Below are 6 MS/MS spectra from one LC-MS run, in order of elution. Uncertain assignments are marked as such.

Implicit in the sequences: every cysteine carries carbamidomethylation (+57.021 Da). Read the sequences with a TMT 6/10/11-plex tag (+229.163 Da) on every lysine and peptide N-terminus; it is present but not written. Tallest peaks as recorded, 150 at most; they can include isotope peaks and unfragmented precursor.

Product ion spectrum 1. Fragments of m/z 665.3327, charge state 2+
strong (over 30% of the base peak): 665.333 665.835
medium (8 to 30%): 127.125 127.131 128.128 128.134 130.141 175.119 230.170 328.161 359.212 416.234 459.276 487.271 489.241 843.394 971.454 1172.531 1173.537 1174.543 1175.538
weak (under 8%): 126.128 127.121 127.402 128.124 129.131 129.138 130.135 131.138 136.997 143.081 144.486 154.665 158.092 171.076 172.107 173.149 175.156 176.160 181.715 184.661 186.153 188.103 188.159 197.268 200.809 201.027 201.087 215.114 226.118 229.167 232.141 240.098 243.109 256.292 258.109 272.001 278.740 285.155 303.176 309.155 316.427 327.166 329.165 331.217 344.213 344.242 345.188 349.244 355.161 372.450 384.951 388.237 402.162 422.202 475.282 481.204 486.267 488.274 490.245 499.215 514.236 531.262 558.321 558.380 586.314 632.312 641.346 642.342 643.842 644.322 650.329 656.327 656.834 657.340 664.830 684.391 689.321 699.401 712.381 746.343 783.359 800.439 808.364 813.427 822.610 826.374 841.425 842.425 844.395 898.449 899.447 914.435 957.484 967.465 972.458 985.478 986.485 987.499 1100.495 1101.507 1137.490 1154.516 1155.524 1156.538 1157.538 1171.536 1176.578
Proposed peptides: {"EGAPGAEGSP[Oxidation]GR": "probable"}
Formula: C51[13C]4H89N16[15N]O21
Matched intensity: 78%
Bond coverage: 11 of 11
Observed mass: 1328.651 Da
Order not fixed by the main ion series: none
Peak identities: 665.33 [parent(2+)] | 665.84 [parent(2+) 13C] | 130.14 [reporter ion] | 487.27 [b3] | 843.39 [y9] | 128.13 [reporter ion] | 328.16 [y3-NH3] | 489.24 [y5] | 230.17 [whole tag] | 459.28 [a3] | 971.45 [y11] | 127.13 [reporter ion] | 416.23 [b2] | 128.13 [reporter ion] | 359.21 [b1] | 127.13 [reporter ion] | 175.12 [y1] | 656.33 [parent-H2O(2+)] | 841.43 [b7] | 985.48 [b9] | 331.22 [a1] | 712.38 [b6] | 641.35 [b5] | 957.48 [a9] | 129.14 [reporter ion] | 355.16 [int. PGAE] | 345.19 [y3] | 684.39 [a6] | 844.40 [y9 13C] | 129.13 [reporter ion] | 898.45 [b8] | 130.14 [reporter ion] | 657.34 [parent-H2O(2+) 13C2] | 126.13 [reporter ion] | 656.83 [parent-H2O(2+) 13C] | 171.08 [int. P[Oxidation]G] | 158.09 [y1-NH3] | 499.22 [int. PGAEGS] | 746.34 [y8] | 972.46 [y11 13C] | 813.43 [a7] | 131.14 [reporter ion] | 226.12 [int. GAP] | 329.17 [y3-NH3 13C] | 986.49 [b9 13C] | 215.11 [y2-NH3] | 967.47 [b9-H2O] | 490.25 [y5 13C] | 689.32 [y7] | 899.45 [b8 13C] | 488.27 [b3 13C] | 388.24 [a2] | 826.37 [y9-NH3] | 127.12 [reporter ion] | 842.43 [b7 13C] | 422.20 [y9(2+)] | 914.44 [y10] | 258.11 [int. GAE] | 201.09 [int. AE] | 240.10 [int. GAE-H2O] | 128.12 [reporter ion] | 143.08 [int. P[Oxidation]G-CO] | 232.14 [y2]

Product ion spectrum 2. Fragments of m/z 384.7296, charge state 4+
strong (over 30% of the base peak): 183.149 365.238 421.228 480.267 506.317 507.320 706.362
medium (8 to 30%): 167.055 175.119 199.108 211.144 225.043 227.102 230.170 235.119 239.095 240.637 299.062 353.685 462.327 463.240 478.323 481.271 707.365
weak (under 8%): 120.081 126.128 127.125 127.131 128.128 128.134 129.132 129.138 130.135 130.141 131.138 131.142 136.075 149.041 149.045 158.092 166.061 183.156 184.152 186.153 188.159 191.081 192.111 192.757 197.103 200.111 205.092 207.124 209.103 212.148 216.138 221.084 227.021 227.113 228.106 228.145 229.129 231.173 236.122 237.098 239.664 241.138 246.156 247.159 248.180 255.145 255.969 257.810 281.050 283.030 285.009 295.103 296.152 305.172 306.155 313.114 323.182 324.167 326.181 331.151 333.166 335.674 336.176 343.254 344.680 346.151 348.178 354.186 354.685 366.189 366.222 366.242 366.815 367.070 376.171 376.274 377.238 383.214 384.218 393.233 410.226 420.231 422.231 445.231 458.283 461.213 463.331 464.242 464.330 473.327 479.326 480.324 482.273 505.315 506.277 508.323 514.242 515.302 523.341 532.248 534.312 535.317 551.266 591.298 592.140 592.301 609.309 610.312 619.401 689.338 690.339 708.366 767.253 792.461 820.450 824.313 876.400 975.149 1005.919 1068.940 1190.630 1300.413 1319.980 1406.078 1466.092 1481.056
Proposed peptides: {"IYIPLPEPHAR at M+1": "secure"}
Formula: C70[13C]4H116N17[15N]O17
Matched intensity: 69%
Bond coverage: 10 of 10
Observed mass: 1534.889 Da (M+1 peak)
Order not fixed by the main ion series: none
Peak identities: 506.32 [b2] | 480.27 [y4] | 706.36 [y6] | 183.15 [int. IP-CO] | 507.32 [b2 13C] | 707.37 [y6 13C] | 478.32 [a2] | 199.11 [int. PE-CO] | 481.27 [y4 13C] | 235.12 [int. PH] | 230.17 [whole tag] | 227.10 [int. PE] | 175.12 [y1] | 463.24 [y4-NH3] | 240.64 [y4(2+)] | 211.14 [int. IP] | 353.69 [y6(2+)] | 609.31 [y5] | 246.16 [y2] | 479.33 [a2 13C] | 129.14 [reporter ion] | 184.15 [int. IP-CO 13C] | 131.14 [reporter ion] | 128.13 [reporter ion] | 366.19 [y3-NH3] | 130.14 [reporter ion] | 708.37 [y6 13C2] | 130.14 [reporter ion] | 508.32 [b2 13C2] | 126.13 [reporter ion] | 127.13 [reporter ion] | 129.13 [reporter ion] | 128.13 [reporter ion] | 591.30 [y5-H2O] | 192.11 [y3(2+)] | 464.24 [y4-NH3 13C] | 207.12 [int. PH-CO] | 354.19 [y6(2+) 13C] | 136.08 [imm(Y)] | 482.27 [y4 13C2] | 610.31 [y5 13C] | 306.16 [int. PHA] | 241.14 [y4(2+) 13C] | 689.34 [y6-NH3] | 209.10 [int. HA] | 228.11 [int. PE 13C] | 461.21 [int. PEPH] | 532.25 [int. PEPHA] | 200.11 [int. PE-CO 13C] | 127.13 [reporter ion] | 619.40 [b3] | 236.12 [int. PH 13C] | 231.17 [whole tag 13C] | 592.30 [y5-H2O 13C] | 212.15 [int. IP 13C] | 343.25 [b1] | 410.23 [y7(2+)] | 344.68 [y6-H2O(2+)] | 158.09 [y1-NH3] | 296.15 [y5-H2O(2+)] | 229.13 [y2-NH3] | 690.34 [y6-NH3 13C] | 354.69 [y6(2+) 13C2] | 228.15 [y2-H2O] | 247.16 [y2 13C] | 131.14 [reporter ion]

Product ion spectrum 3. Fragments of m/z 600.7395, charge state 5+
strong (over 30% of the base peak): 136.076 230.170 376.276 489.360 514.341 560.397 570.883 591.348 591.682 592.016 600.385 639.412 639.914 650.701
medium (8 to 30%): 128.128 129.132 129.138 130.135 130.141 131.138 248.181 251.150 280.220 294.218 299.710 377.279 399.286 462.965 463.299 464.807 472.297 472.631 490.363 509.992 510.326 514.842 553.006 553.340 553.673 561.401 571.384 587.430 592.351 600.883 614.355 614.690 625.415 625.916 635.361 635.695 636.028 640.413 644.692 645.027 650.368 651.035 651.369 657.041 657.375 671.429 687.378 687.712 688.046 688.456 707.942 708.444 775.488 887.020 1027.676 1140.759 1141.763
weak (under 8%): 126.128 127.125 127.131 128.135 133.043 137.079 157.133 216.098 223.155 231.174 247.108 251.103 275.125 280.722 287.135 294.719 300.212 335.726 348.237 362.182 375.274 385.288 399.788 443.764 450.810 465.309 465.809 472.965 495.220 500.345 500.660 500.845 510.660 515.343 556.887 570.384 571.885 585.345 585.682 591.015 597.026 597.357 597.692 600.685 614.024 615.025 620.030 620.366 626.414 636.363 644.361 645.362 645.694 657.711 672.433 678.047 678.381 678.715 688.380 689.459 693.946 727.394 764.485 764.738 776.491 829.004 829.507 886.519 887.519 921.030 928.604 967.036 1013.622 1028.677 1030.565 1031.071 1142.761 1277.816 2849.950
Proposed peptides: {"KPLMVIHHLEDCQYSQALK at M+2": "secure"}
Formula: C126[13C]12H224N31[15N]3O35S2
Matched intensity: 75%
Bond coverage: 17 of 18
Observed mass: 2998.661 Da (M+2 peak)
Order not fixed by the main ion series: P2-L3
Peak identities: 376.28 [y1] | 489.36 [y2] | 560.40 [y3] | 591.68 [b11(3+) 13C] | 136.08 [imm(Y)] | 591.35 [b11(3+)] | 639.41 [b7(2+)] | 570.88 [b6(2+)] | 639.91 [b7(2+) 13C] | 230.17 [whole tag] | 514.34 [b5(2+)] | 592.02 [b11(3+) 13C2] | 571.38 [b6(2+) 13C] | 128.13 [reporter ion] | 129.13 [reporter ion] | 129.14 [reporter ion] | 553.01 [b10(3+)] | 472.30 [b8(3+)] | 472.63 [b8(3+) 13C] | 553.34 [b10(3+) 13C] | 644.69 [b12(3+)] | 1140.76 [b6] | 464.81 [b4(2+)] | 687.71 [b13(3+) 13C] | 645.03 [b12(3+) 13C] | 687.38 [b13(3+)] | 509.99 [b9(3+)] | 490.36 [y2 13C] | 514.84 [b5(2+) 13C] | 294.22 [b1(2+)] | 688.46 [y4] | 561.40 [y3 13C] | 377.28 [y1 13C] | 130.14 [reporter ion] | 775.49 [y5] | 671.43 [y4-NH3] | 130.14 [reporter ion] | 131.14 [reporter ion] | 640.41 [b7(2+) 13C2] | 587.43 [b1] | 707.94 [b8(2+)] | 1141.76 [b6 13C] | 553.67 [b10(3+) 13C2] | 688.05 [b13(3+) 13C2] | 510.33 [b9(3+) 13C] | 1027.68 [b5] | 592.35 [b11(3+) 13C3] | 887.02 [b11(2+) 13C] | 708.44 [b8(2+) 13C] | 251.15 [int. IH] | 399.29 [b3(2+)] | 645.36 [b12(3+) 13C2] | 216.10 [int. SQ] | 571.89 [b6(2+) 13C2] | 472.97 [b8(3+) 13C2] | 928.60 [b4] | 465.31 [b4(2+) 13C] | 133.04 [imm(C(cam))] | 515.34 [b5(2+) 13C2] | 689.46 [y4 13C] | 1277.82 [b7] | 764.49 [b9(2+)] | 510.66 [b9(3+) 13C2] | 776.49 [y5 13C] | 1031.07 [b13(2+) 13C] | 495.22 [int. HLED] | 886.52 [b11(2+)] | 223.16 [int. IH-CO] | 127.13 [reporter ion] | 887.52 [b11(2+) 13C2] | 465.81 [b4(2+) 13C2] | 1142.76 [b6 13C2] | 829.00 [b10(2+)] | 829.51 [b10(2+) 13C] | 126.13 [reporter ion] | 128.14 [reporter ion] | 251.10 [int. YS] | 127.13 [reporter ion] | 645.69 [b12(3+) 13C3] | 399.79 [b3(2+) 13C] | 294.72 [b1(2+) 13C] | 1030.57 [b13(2+)] | 672.43 [y4-NH3 13C] | 1028.68 [b5 13C] | 137.08 [imm(Y) 13C] | 688.38 [b13(3+) 13C3] | 287.14 [int. SQA] | 231.17 [whole tag 13C] | 275.13 [int. HH]

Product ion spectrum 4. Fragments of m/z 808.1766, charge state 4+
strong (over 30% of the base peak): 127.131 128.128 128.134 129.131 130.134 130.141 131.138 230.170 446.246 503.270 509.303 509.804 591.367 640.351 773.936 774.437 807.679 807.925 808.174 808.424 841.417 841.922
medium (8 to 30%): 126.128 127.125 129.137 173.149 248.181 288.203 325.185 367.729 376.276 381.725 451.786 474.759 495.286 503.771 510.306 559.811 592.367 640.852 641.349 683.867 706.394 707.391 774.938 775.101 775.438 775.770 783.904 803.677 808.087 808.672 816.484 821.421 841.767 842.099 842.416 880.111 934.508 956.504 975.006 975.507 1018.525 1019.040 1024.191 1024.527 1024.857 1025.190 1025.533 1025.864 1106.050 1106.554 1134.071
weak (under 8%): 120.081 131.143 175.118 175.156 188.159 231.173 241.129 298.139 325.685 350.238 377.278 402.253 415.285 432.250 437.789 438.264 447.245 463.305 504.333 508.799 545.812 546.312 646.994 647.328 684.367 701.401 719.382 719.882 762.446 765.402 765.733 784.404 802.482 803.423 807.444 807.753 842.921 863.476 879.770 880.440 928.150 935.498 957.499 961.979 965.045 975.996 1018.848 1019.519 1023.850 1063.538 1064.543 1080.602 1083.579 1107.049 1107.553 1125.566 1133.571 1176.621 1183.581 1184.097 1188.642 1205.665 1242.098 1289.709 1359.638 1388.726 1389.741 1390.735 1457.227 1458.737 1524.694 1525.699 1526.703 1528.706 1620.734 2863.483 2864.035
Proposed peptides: {"TDKVDFDSAEDTRLIELDDSQK at M+2": "secure"}
Formula: C130[13C]12H230N31[15N]3O50
Matched intensity: 72%
Bond coverage: 18 of 21
Observed mass: 3228.677 Da (M+2 peak)
Order not fixed by the main ion series: T1-D2, F6-D7, T12-R13
Peak identities: 807.93 [parent(4+) 13C] | 773.94 [y11(2+)] | 230.17 [whole tag] | 808.17 [parent(4+) 13C2] | 509.30 [b5(2+)] | 127.13 [reporter ion] | 774.44 [y11(2+) 13C] | 128.13 [reporter ion] | 808.42 [parent(4+) 13C3] | 129.13 [reporter ion] | 841.42 [b11(2+)] | 130.13 [reporter ion] | 841.92 [b11(2+) 13C] | 128.13 [reporter ion] | 807.68 [parent(4+)] | 640.35 [b7(2+)] | 131.14 [reporter ion] | 591.37 [y3] | 509.80 [b5(2+) 13C] | 130.14 [reporter ion] | 446.25 [b2] | 126.13 [reporter ion] | 775.44 [y11(2+) 13C3] | 376.28 [y1] | 127.13 [reporter ion] | 640.85 [b7(2+) 13C] | 706.39 [y4] | 774.94 [y11(2+) 13C2] | 975.51 [y15(2+) 13C] | 1106.55 [y17(2+) 13C] | 129.14 [reporter ion] | 842.42 [b11(2+) 13C2] | 1106.05 [y17(2+)] | 821.42 [y5] | 975.01 [y15(2+)] | 803.68 [parent-NH3(4+) 13C] | 510.31 [b5(2+) 13C2] | 934.51 [y6] | 683.87 [b8(2+)] | 641.35 [b7(2+) 13C2] | 592.37 [y3 13C] | 783.90 [b10(2+)] | 451.79 [b4(2+)] | 707.39 [y4 13C] | 880.11 [b19(3+) 13C] | 803.42 [parent-NH3(4+)] | 719.38 [b9(2+)] | 880.44 [b19(3+) 13C2] | 447.25 [b2 13C] | 784.40 [b10(2+) 13C] | 646.99 [b13(3+)] | 1063.54 [y7] | 719.88 [b9(2+) 13C] | 402.25 [b3(2+)] | 647.33 [b13(3+) 13C] | 1107.05 [y17(2+) 13C2] | 684.37 [b8(2+) 13C] | 928.15 [y20(3+)] | 879.77 [b19(3+)] | 765.73 [b16(3+) 13C] | 1289.71 [y9] | 504.33 [y2] | 842.92 [b11(2+) 13C3] | 120.08 [imm(F)] | 765.40 [b16(3+)] | 377.28 [y1 13C] | 231.17 [whole tag 13C] | 1107.55 [y17(2+) 13C3] | 131.14 [reporter ion] | 1176.62 [y8] | 1064.54 [y7 13C]

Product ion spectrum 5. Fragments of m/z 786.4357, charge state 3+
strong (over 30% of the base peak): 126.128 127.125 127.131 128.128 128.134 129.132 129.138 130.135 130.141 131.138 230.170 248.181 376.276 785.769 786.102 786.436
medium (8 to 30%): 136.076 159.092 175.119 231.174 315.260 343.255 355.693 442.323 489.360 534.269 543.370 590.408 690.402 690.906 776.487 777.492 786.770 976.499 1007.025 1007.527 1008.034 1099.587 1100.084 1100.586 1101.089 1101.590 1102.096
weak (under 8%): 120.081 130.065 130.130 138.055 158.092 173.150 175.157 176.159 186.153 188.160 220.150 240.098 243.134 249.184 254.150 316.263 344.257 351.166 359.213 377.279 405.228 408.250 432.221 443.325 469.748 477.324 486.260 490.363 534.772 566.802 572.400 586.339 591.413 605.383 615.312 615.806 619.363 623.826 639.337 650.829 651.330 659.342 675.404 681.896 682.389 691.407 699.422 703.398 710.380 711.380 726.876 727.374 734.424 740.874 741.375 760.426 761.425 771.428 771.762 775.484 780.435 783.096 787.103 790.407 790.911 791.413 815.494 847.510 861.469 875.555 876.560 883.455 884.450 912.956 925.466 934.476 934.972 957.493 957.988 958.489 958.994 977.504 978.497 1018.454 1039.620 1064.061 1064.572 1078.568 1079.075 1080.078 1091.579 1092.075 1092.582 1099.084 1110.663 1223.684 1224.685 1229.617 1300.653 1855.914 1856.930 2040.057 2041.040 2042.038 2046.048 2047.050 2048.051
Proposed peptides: {"IVTCGTDRNAYVWTLK at M+2": "secure"}
Formula: C100[13C]8H173N25[15N]2O29S
Matched intensity: 73%
Bond coverage: 15 of 15
Observed mass: 2356.285 Da (M+2 peak)
Order not fixed by the main ion series: none
Peak identities: 230.17 [whole tag] | 786.44 [parent(3+) 13C2] | 786.10 [parent(3+) 13C] | 131.14 [reporter ion] | 128.13 [reporter ion] | 129.14 [reporter ion] | 376.28 [y1] | 127.13 [reporter ion] | 130.14 [reporter ion] | 128.13 [reporter ion] | 129.13 [reporter ion] | 126.13 [reporter ion] | 785.77 [parent(3+)] | 130.14 [reporter ion] | 127.13 [reporter ion] | 786.77 [parent(3+) 13C3] | 343.26 [b1] | 315.26 [a1] | 590.41 [y3] | 776.49 [y4] | 489.36 [y2] | 442.32 [b2] | 136.08 [imm(Y)] | 690.40 [y9(2+)] | 690.91 [y9(2+) 13C] | 231.17 [whole tag 13C] | 777.49 [y4 13C] | 1007.53 [y15(2+) 13C] | 976.50 [b7] | 1008.03 [y15(2+) 13C2] | 1007.03 [y15(2+)] | 159.09 [imm(W)] | 543.37 [b3] | 650.83 [b10-NH3(2+)] | 591.41 [y3 13C] | 876.56 [y5 13C] | 875.56 [y5] | 790.41 [b12(2+)] | 741.38 [b11(2+) 13C] | 691.41 [y9(2+) 13C2] | 659.34 [b10(2+)] | 490.36 [y2 13C] | 377.28 [y1 13C] | 740.87 [b11(2+)] | 443.33 [b2 13C] | 651.33 [b10-NH3(2+) 13C] | 1300.65 [b10-NH3] | 1229.62 [b9-NH3] | 675.40 [a4] | 977.50 [b7 13C] | 790.91 [b12(2+) 13C] | 957.99 [y14(2+) 13C] | 703.40 [b4] | 344.26 [b1 13C] | 861.47 [b6] | 925.47 [b14-NH3(2+)] | 958.49 [y14(2+) 13C2] | 615.31 [b9-NH3(2+)] | 761.43 [b5 13C] | 791.41 [b12(2+) 13C2] | 958.99 [y14(2+) 13C3] | 760.43 [b5] | 316.26 [a1 13C] | 566.80 [b8(2+)] | 623.83 [b9(2+)] | 681.90 [y9-NH3(2+)] | 130.13 [reporter ion] | 957.49 [y14(2+)] | 572.40 [y3-H2O] | 883.46 [b13(2+)]

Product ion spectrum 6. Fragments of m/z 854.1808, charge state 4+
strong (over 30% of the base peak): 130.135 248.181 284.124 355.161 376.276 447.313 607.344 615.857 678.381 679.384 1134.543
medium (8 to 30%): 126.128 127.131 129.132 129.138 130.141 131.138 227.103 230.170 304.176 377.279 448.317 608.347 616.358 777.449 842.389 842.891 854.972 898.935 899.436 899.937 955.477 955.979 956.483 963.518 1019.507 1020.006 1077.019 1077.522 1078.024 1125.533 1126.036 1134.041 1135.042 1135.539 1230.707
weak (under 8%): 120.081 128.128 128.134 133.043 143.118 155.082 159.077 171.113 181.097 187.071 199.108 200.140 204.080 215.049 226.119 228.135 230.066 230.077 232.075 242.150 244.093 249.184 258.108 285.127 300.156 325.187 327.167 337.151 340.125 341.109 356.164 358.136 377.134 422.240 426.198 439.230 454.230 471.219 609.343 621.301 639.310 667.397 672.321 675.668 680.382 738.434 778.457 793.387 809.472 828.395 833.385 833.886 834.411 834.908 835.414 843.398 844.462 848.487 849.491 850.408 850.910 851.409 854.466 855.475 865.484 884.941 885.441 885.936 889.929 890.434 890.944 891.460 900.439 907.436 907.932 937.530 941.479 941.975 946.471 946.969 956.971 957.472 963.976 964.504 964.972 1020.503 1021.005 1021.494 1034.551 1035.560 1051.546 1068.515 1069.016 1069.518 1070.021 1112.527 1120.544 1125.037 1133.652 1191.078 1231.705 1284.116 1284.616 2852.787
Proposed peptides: {"TPGAVNACHLS[Formyl]CSALLQDNIADAVACAK": "uncertain", "TPGAVNACHLSCS[Formyl]ALLQDNIADAVACAK": "outside chance", "T[Formyl]PGAVNACHLSCSALLQDNIADAVACAK": "outside chance"}
Observed mass: 3412.694 Da
Peak identities (first sequence): 678.38 [y4] | 607.34 [y3] | 376.28 [y1] | 447.31 [y2] | 130.14 [reporter ion] | 1134.54 [b19(2+) 13C] | 679.38 [y4 13C] | 1134.04 [b19(2+)] | 230.17 [whole tag] | 898.94 [b15(2+)] | 899.44 [b15(2+) 13C] | 1135.04 [b19(2+) 13C2] | 126.13 [reporter ion] | 955.48 [b16(2+)] | 1077.52 [b18(2+) 13C] | 130.14 [reporter ion] | 842.39 [b14(2+)] | 608.35 [y3 13C] | 955.98 [b16(2+) 13C] | 777.45 [y5] | 899.94 [b15(2+) 13C2] | 842.89 [b14(2+) 13C] | 129.13 [reporter ion] | 1077.02 [b18(2+)] | 131.14 [reporter ion] | 1078.02 [b18(2+) 13C2] | 448.32 [y2 13C] | 1020.01 [b17(2+) 13C] | 1125.53 [b19-NH3(2+)] | 963.52 [y7] | 956.48 [b16(2+) 13C2] | 1019.51 [b17(2+)] | 127.13 [reporter ion] | 377.28 [y1 13C] | 304.18 [y3(2+)] | 129.14 [reporter ion] | 1135.54 [b19(2+) 13C3] | 1126.04 [b19-NH3(2+) 13C] | 128.13 [reporter ion] | 680.38 [y4 13C2] | 1034.55 [y8] | 900.44 [b15(2+) 13C3] | 1125.04 [b19-H2O(2+)] | 187.07 [int. AD] | 833.39 [b14-H2O(2+)] | 889.93 [b15-H2O(2+)] | 778.46 [y5 13C] | 890.94 [b15-H2O(2+) 13C2] | 890.43 [b15-H2O(2+) 13C] | 833.89 [b14-H2O(2+) 13C] | 230.08 [int. DN] | 325.19 [int. PGAV] | 1020.50 [b17(2+) 13C2] | 200.14 [int. NI-CO] | 258.11 [int. ADA] | 946.97 [b16-NH3(2+)] | 848.49 [y6] | 1069.52 [b18-NH3(2+) 13C2] | 242.15 [int. LQ] | 244.09 [int. QD] | 128.13 [reporter ion] | 1070.02 [b18-NH3(2+) 13C3] | 171.11 [int. AV] | 843.40 [b14(2+) 13C2] | 226.12 [int. PGA] | 358.14 [int. QDN] | 849.49 [y6 13C] | 1021.01 [b17(2+) 13C3] | 232.08 [int. AC] | 1068.52 [b18-NH3(2+)] | 143.12 [int. AV-CO] | 204.08 [int. AC-CO] | 1069.02 [b18-NH3(2+) 13C] | 1120.54 [b9-NH3] | 133.04 [imm(C(cam))] | 300.16 [int. IAD] | 471.22 [int. LQDN] | 1035.56 [y8 13C] | 228.14 [int. NI] | 159.08 [int. SA] | 439.23 [int. PGAVN] | 155.08 [int. PG]

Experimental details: The biological material was derived from Homo sapiens. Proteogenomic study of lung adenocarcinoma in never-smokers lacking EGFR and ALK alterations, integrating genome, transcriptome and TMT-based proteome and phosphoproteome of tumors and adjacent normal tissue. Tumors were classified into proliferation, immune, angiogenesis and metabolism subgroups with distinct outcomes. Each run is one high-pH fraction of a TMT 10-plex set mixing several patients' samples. Sample conditions: material: lung tissue; clinical group: never-smoker lung adenocarcinoma without EGFR or ALK alteration; extract: tryptic peptides, high-pH reversed-phase fraction, global proteome; fraction: 22. Digestion protease: trypsin. Fragment spectra were generated by HCD and measured on Q Exactive.